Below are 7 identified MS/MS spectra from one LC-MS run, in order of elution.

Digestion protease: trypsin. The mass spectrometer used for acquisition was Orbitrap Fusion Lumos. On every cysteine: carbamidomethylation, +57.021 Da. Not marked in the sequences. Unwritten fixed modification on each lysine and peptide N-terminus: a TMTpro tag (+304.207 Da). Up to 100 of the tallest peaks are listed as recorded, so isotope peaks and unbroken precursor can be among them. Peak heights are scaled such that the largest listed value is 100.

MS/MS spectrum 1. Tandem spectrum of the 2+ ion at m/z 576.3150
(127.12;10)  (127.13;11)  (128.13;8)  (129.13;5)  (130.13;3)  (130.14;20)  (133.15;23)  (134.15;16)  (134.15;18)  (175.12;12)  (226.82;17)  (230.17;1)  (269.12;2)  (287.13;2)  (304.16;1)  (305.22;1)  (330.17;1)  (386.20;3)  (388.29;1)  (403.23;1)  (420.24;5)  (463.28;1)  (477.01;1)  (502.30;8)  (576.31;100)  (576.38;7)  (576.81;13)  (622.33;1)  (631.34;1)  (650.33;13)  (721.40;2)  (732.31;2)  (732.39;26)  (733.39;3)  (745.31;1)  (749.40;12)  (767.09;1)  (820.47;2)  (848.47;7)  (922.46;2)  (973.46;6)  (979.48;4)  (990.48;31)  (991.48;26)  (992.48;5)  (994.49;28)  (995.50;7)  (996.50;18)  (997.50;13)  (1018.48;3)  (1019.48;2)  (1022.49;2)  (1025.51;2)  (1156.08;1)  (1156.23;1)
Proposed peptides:
  DTEVVER, almost certain, 99%
Mods: only the fixed ones | Stretches of unproven order: none
Marked peaks: 127.12 reporter | 127.13 reporter | 128.13 reporter | 129.13 reporter | 130.13 reporter | 130.14 reporter | 133.15 reporter | 134.15 reporter | 134.15 reporter | 175.12 y1 | 287.13 y2-NH3 | 304.16 y2 | 305.22 tag ion | 330.17 int. TEV | 386.20 y3-NH3 | 403.23 y3 | 420.24 b1 | 502.30 y4 | 576.31 precursor++ | 576.81 precursor++ isotope | 622.33 a3 | 631.34 y5 | 650.33 b3 | 721.40 a4 | 732.39 y6 | 733.39 y6 isotope | 749.40 b4 | 820.47 a5 | 848.47 b5

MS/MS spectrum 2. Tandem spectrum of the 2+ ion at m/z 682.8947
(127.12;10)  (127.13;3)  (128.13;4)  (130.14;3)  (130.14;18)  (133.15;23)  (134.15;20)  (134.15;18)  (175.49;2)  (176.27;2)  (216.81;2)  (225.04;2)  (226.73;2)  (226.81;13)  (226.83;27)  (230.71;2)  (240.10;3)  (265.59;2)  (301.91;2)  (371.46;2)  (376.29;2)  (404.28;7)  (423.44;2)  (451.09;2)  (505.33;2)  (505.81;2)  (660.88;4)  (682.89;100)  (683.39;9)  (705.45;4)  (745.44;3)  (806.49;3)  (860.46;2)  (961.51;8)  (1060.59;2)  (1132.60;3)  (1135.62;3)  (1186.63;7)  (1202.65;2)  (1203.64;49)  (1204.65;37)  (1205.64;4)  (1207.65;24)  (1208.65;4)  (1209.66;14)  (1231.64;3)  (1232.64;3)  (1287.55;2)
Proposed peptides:
  VTSLTQQQR, highly likely, 90%
Mods: only the fixed ones | Stretches of unproven order: S3-L4, Q6-R9
Marked peaks: 127.12 reporter | 127.13 reporter | 128.13 reporter | 130.14 reporter | 130.14 reporter | 133.15 reporter | 134.15 reporter | 134.15 reporter | 376.29 a1 | 404.28 b1 | 505.33 b2 | 682.89 precursor++ | 683.39 precursor++ isotope | 705.45 b4 | 806.49 b5 | 860.46 y7 | 961.51 y8

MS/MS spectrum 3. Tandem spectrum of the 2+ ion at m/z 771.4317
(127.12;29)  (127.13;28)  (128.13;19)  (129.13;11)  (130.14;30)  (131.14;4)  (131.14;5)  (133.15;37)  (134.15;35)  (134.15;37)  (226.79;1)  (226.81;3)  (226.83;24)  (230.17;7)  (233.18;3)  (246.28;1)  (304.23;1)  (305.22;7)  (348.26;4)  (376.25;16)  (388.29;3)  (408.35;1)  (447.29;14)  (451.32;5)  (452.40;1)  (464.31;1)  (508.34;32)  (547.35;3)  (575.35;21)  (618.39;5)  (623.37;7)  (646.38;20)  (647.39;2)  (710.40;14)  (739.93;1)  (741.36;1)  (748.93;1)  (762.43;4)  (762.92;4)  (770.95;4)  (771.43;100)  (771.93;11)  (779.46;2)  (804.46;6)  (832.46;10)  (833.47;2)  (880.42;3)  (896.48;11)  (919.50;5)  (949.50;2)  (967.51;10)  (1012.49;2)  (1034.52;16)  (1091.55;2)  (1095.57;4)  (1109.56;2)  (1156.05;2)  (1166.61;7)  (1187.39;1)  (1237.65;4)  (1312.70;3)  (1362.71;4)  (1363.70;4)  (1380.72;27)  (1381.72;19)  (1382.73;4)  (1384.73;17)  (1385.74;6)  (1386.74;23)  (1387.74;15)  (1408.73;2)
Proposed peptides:
  AAQAWSDGK, almost certain, 99%
Mods: only the fixed ones | Stretches of unproven order: none
Marked peaks: 127.12 reporter | 127.13 reporter | 128.13 reporter | 129.13 reporter | 130.14 reporter | 131.14 reporter | 131.14 reporter | 133.15 reporter | 134.15 reporter | 134.15 reporter | 305.22 tag ion | 348.26 a1 | 376.25 b1 | 447.29 b2 | 451.32 y1 | 508.34 y2 | 547.35 a3 | 575.35 b3 | 618.39 a4 | 623.37 y3 | 646.38 b4 | 647.39 b4 isotope | 710.40 y4 | 762.43 precursor-H2O++ | 771.43 precursor++ | 771.93 precursor++ isotope | 804.46 a5 | 832.46 b5 | 833.47 b5 isotope | 896.48 y5 | 919.50 b6 | 949.50 y6-H2O | 967.51 y6 | 1034.52 b7 | 1091.55 b8 | 1095.57 y7 | 1166.61 y8

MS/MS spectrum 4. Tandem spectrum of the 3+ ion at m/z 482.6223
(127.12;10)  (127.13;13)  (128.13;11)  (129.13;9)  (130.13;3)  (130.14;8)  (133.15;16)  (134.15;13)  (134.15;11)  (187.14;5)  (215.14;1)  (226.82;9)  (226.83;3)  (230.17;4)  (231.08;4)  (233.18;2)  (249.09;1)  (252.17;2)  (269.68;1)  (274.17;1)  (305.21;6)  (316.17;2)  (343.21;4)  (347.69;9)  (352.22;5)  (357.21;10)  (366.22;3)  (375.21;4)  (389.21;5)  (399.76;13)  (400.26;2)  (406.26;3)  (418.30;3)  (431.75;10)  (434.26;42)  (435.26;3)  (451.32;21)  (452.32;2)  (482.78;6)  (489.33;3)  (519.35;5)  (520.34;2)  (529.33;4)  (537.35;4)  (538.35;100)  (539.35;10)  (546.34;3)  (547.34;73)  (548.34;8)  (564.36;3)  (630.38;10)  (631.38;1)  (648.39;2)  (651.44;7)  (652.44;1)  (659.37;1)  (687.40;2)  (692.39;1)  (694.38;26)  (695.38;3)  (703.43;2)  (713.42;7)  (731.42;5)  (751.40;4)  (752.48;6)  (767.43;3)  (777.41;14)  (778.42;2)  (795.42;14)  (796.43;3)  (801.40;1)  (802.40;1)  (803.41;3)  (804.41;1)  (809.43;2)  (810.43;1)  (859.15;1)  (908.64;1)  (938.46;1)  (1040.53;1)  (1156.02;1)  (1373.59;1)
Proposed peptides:
  ELM[Oxidation]TISK, almost certain, 99%
Mods: oxidation on M3 | Stretches of unproven order: none
Marked peaks: 127.12 reporter | 127.13 reporter | 128.13 reporter | 129.13 reporter | 130.13 reporter | 130.14 reporter | 133.15 reporter | 134.15 reporter | 134.15 reporter | 187.14 int. TI-CO | 215.14 int. TI | 231.08 int. M[Oxidation]T-H2O | 249.09 int. M[Oxidation]T | 269.68 y2++ | 305.21 tag ion | 406.26 a1 | 434.26 b1 | 435.26 b1 isotope | 451.32 y1 | 452.32 y1 isotope | 519.35 a2 | 520.34 y2-H2O | 529.33 b2-H2O | 538.35 y2 | 539.35 y2 isotope | 547.34 b2 | 548.34 b2 isotope | 630.38 b3-CH4SO | 631.38 b3-CH4SO isotope | 651.44 y3 | 652.44 y3 isotope | 694.38 b3 | 695.38 b3 isotope | 731.42 b4-CH4SO | 752.48 y4 | 767.43 a4 | 777.41 b4-H2O | 778.42 b4-H2O isotope | 795.42 b4 | 796.43 b4 isotope

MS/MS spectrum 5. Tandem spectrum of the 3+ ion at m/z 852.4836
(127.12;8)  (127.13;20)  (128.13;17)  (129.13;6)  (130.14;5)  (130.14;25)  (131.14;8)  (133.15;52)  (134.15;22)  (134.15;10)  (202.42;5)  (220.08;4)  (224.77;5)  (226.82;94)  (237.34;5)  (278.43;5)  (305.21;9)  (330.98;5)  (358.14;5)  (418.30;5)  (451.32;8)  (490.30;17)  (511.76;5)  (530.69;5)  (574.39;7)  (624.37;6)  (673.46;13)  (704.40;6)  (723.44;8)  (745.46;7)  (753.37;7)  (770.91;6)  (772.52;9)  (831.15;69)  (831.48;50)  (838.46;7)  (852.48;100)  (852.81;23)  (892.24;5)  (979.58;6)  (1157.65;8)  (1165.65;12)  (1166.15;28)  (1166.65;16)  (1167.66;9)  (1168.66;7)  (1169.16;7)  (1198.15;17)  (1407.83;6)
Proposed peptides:
  GVLVVM[Oxidation]NDTVLDGRDVTK, highly likely, 90%
Mods: oxidation on M6 | Stretches of unproven order: G1-L3, M6-D8, T9-D12, G13-T17
Marked peaks: 127.12 reporter | 127.13 reporter | 128.13 reporter | 129.13 reporter | 130.14 reporter | 130.14 reporter | 131.14 reporter | 133.15 reporter | 134.15 reporter | 134.15 reporter | 305.21 tag ion | 451.32 y1 | 490.30 y6++ | 574.39 b3 | 673.46 b4 | 704.40 y10++ | 772.52 b5 | 831.15 precursor-CH4SO+++ | 831.48 precursor-CH4SO+++ isotope | 852.48 precursor+++ | 852.81 precursor+++ isotope | 979.58 y6

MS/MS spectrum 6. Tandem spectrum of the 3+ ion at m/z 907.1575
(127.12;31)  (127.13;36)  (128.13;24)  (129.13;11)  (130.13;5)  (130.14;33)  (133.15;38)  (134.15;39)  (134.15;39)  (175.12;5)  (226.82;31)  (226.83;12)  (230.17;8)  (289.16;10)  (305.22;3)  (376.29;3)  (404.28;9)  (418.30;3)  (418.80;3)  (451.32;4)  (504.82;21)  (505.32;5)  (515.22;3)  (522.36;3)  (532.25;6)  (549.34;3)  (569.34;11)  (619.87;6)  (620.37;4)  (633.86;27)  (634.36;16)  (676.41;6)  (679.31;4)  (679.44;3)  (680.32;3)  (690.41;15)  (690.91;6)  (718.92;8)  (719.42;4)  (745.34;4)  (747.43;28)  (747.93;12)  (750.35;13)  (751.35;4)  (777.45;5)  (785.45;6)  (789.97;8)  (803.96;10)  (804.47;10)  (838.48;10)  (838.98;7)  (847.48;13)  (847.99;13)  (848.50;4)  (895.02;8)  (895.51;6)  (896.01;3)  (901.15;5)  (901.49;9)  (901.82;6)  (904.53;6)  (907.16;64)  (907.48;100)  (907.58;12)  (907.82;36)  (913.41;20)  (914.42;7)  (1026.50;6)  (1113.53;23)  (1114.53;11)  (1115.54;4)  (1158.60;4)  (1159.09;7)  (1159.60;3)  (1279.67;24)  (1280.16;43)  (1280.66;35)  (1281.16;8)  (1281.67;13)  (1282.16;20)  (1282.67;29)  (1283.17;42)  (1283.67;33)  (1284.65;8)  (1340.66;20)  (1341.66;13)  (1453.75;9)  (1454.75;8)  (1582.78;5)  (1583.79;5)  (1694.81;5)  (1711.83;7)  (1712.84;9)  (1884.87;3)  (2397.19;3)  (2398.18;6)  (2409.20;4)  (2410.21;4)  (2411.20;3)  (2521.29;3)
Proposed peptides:
  VKGDEELGGISIYAFNENR, almost certain, 99%
Mods: only the fixed ones | Stretches of unproven order: K2-D4, N16-E17
Marked peaks: 127.12 reporter | 127.13 reporter | 128.13 reporter | 129.13 reporter | 130.13 reporter | 130.14 reporter | 133.15 reporter | 134.15 reporter | 134.15 reporter | 175.12 y1 | 289.16 y2 | 305.22 tag ion | 376.29 a1 | 404.28 b1 | 504.82 b4++ | 505.32 b4++ isotope | 515.22 y4-NH3 | 532.25 y4 | 569.34 b5++ | 633.86 b6++ | 634.36 b6++ isotope | 679.31 y5 | 680.32 y5 isotope | 690.41 b7++ | 690.91 b7++ isotope | 718.92 b8++ | 719.42 b8++ isotope | 747.43 b9++ | 747.93 b9++ isotope | 750.35 y6 | 751.35 y6 isotope | 803.96 b10++ | 804.47 b10++ isotope | 838.48 b11-H2O++ | 838.98 b11-H2O++ isotope | 847.48 b11++ | 847.99 b11++ isotope | 848.50 b11++ 2nd isotope | 895.02 b12-H2O++ | 901.15 precursor-H2O+++ | 901.49 precursor-H2O+++ isotope | 901.82 precursor-H2O+++ 2nd isotope | 907.16 precursor+++ | 913.41 y7 | 914.42 y7 isotope | 1026.50 y8 | 1113.53 y9 | 1114.53 y9 isotope | 1115.54 y9 2nd isotope | 1158.60 y18++ | 1159.09 y18++ isotope | 1159.60 y18++ 2nd isotope | 1340.66 y12 | 1341.66 y12 isotope | 1453.75 y13 | 1454.75 y13 isotope | 1582.78 y14 | 1583.79 y14 isotope | 1694.81 y15-NH3 | 1711.83 y15 | 1712.84 y15 isotope

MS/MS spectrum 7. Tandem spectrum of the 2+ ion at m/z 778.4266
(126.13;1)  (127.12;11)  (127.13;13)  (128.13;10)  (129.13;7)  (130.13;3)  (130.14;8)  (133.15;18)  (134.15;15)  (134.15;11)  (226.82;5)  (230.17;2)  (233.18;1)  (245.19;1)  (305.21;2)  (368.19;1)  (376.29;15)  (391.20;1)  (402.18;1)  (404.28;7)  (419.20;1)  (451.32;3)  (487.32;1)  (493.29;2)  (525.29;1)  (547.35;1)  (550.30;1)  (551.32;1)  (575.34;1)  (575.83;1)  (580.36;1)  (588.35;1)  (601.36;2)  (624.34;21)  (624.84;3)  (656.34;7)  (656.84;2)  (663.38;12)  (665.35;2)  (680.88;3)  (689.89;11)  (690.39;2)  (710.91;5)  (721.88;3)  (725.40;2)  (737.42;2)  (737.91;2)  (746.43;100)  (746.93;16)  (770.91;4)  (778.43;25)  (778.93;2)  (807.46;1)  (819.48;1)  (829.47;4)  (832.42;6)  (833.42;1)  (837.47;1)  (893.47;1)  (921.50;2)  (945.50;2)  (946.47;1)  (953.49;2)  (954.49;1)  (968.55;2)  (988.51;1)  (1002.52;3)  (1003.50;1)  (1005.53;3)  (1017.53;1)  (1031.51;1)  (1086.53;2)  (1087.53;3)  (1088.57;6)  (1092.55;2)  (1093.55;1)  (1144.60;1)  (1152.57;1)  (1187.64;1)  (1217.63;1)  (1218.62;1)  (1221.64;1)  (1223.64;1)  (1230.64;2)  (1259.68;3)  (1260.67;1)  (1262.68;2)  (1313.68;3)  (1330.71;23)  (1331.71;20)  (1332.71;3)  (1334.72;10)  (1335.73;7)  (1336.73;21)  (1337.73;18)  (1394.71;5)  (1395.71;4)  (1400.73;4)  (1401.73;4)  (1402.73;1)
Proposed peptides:
  VM[Oxidation]NLDRFDLL, almost certain, 99%
Mods: oxidation on M2 | Stretches of unproven order: L4-D5, F7-D8
Marked peaks: 126.13 reporter | 127.12 reporter | 127.13 reporter | 128.13 reporter | 129.13 reporter | 130.13 reporter | 130.14 reporter | 133.15 reporter | 134.15 reporter | 134.15 reporter | 245.19 y2 | 305.21 tag ion | 376.29 a1 | 404.28 b1 | 487.32 b2-CH4SO | 525.29 b6++ | 551.32 b2 | 601.36 b3-CH4SO | 656.34 b8++ | 656.84 b8++ isotope | 663.38 y5 | 665.35 b3 | 746.43 precursor-CH4SO++ | 746.93 precursor-CH4SO++ isotope | 778.43 precursor++ | 778.93 precursor++ isotope | 829.47 b5-CH4SO | 893.47 b5 | 988.51 y8-NH3 | 1005.53 y8 | 1088.57 y9-CH4SO | 1152.57 y9